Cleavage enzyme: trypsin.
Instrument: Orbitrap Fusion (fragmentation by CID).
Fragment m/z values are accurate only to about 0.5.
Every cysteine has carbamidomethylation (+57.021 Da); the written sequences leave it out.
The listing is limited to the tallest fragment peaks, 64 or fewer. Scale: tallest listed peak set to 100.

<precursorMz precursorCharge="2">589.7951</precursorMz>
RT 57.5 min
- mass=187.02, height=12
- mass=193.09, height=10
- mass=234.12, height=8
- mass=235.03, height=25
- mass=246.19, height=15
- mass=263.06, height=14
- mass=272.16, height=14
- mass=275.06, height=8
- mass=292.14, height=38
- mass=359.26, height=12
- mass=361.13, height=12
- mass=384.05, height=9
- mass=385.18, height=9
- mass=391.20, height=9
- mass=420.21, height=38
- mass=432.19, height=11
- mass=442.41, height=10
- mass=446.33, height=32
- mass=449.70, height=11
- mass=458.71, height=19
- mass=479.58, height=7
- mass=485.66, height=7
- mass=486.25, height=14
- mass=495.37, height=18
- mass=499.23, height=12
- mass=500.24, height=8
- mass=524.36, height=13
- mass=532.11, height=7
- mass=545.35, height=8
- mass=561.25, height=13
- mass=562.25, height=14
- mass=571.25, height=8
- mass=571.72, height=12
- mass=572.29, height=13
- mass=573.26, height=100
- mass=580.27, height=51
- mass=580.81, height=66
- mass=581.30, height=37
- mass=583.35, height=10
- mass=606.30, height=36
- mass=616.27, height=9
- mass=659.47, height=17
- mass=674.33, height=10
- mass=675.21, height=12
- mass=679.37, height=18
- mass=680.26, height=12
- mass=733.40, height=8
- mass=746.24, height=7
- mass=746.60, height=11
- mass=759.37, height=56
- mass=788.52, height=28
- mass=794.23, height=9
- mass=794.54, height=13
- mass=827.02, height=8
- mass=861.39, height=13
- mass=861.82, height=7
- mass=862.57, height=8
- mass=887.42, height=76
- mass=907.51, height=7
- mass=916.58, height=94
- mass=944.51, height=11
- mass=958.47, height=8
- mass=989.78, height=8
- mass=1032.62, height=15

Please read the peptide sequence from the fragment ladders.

The precursor is at m/z 589.7951, its charge is 2+, and its neutral mass is 1177.576 Da.

The y ions, taken from the C-terminus, build up from water plus a proton (19.018):
y2 246.19: +227.17 = a gap that could be A + R, or K/Q + V, or L/I + N
y3 359.26: +113.07 = L/I
y4 446.33: +87.07 = S
y5 545.35: +99.02 = V
y6 659.47: +114.12 = N
y7 788.52: +129.05 = E
y8 916.58: +128.06 = K/Q
Subtracting the last y ion from MH+: 262.00 = a gap that could be D + F, or D + M(+15.99), or M + M, or V + Y

b series read N-terminus first; origin at a proton (1.007):
b2 263.06: +262.05 = a gap that could be D + F, or D + M(+15.99), or M + M, or V + Y
b3 391.20: +128.14 = K/Q
b? 733.40: +342.20 = a gap that could be R + W
b? 1032.62: +299.22 = a gap that could be L/I + W
Going from the last b ion to the whole peptide (MH+ minus water): 127.95 = K/Q

Given the precursor mass, the b ion at 1032.62 and the y ion at 246.19 break bonds that are 99.22 apart: V

These singly charged ions give only part of the sequence: (262.05 Da)(K/Q)ENVSLV(K/Q). Read L as L or I.

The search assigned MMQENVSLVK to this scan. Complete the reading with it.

262.05: MM, 262.081 by calculation
Calculated mass 1177.584 Da; observed 1177.576 Da.

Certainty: 99%
Fragment ions: y2 (246.19), b2 (263.06), y3 (359.26), b3 (391.20), y4 (446.33), y9²⁺ (524.36), y5 (545.35), parent-H2O²⁺ (580.81), b5-H2O (616.27), y6 (659.47), b6 (733.40), y7 (788.52), y8 (916.58), b9 (1032.62)